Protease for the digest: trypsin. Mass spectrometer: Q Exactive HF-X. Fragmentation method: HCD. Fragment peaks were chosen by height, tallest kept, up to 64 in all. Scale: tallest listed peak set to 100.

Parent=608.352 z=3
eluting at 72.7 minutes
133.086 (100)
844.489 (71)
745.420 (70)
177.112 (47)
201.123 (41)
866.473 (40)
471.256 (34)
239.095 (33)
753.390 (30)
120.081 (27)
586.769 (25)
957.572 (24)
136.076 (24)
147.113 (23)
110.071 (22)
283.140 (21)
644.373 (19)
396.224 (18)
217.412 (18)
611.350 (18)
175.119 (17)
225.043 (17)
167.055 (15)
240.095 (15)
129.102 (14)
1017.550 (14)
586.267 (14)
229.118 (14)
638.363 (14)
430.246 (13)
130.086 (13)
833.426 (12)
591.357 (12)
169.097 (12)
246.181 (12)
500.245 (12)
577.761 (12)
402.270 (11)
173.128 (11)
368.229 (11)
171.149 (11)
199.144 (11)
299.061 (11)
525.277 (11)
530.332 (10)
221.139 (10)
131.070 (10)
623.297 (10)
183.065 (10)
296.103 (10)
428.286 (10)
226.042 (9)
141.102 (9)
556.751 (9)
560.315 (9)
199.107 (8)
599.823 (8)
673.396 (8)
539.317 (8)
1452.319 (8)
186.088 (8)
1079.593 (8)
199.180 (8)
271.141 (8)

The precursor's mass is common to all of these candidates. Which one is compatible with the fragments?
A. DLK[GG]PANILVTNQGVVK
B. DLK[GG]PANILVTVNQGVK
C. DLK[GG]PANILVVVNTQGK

It's A: DLK[GG]PANILVTNQGVVK. Count of matched b and y ions: 13 for A, 10 for B and 8 for C.

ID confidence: firm, 99%
Peak annotations: 129.102 y1-H2O | 130.086 y1-NH3 | 147.113 y1 | 173.128 y3²⁺ | 201.123 a2 | 229.118 b2 | 246.181 y2 | 283.140 int PAN | 396.224 int PANI | 402.270 y4 | 471.256 b3 | 525.277 int K[GG]PAN | 530.332 y5 | 638.363 b11-H2O²⁺ | 644.373 y6 | 745.420 y7 | 753.390 b6 | 844.489 y8 | 866.473 b7 | 957.572 y9